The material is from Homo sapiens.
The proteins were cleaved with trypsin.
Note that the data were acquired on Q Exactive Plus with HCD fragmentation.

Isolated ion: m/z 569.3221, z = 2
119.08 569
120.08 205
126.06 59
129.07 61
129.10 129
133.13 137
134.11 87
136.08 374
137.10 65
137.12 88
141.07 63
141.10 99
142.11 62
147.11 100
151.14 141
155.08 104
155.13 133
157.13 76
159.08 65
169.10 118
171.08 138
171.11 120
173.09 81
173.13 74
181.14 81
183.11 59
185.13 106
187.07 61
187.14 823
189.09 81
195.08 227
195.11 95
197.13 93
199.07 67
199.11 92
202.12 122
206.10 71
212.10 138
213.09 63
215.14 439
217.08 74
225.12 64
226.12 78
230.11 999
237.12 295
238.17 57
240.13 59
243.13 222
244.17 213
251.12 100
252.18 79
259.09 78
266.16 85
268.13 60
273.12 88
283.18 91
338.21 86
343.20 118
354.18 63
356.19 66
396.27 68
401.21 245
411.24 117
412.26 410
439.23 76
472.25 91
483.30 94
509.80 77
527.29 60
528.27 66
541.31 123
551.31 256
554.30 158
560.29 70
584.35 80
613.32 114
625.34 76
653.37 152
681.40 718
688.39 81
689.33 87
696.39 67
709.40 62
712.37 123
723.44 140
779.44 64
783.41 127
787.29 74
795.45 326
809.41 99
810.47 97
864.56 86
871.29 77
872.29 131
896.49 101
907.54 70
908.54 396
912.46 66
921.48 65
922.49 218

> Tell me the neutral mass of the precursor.
1136.630 Da [(m/z − 1.00728) × 2].

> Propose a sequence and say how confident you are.
TQLNPTSLQK(+8.01)
Match confidence: firm

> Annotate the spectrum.
| m/z | ion |
|---|---|
| 155.13 | y1+ |
| 283.18 | y2+ |
| 396.27 | y3+ |
| 483.30 | y4+ |
| 584.35 | y5+ |
| 681.40 | y6+ |
| 795.45 | y7+ |
| 908.54 | y8+ |
| 230.11 | b2+ |
| 343.20 | b3+ |
| 554.30 | b5+ |
| 137.12 | y1-H2O+ |
| 266.16 | y2-NH3+ |
| 509.80 | y9-H2O++ |
| 212.10 | b2-H2O+ |
| 213.09 | b2-NH3+ |
| 439.23 | b4-H2O+ |
| 202.12 | a2+ |
| 356.19 | internal QLN |

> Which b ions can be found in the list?
b2, b3 and b5.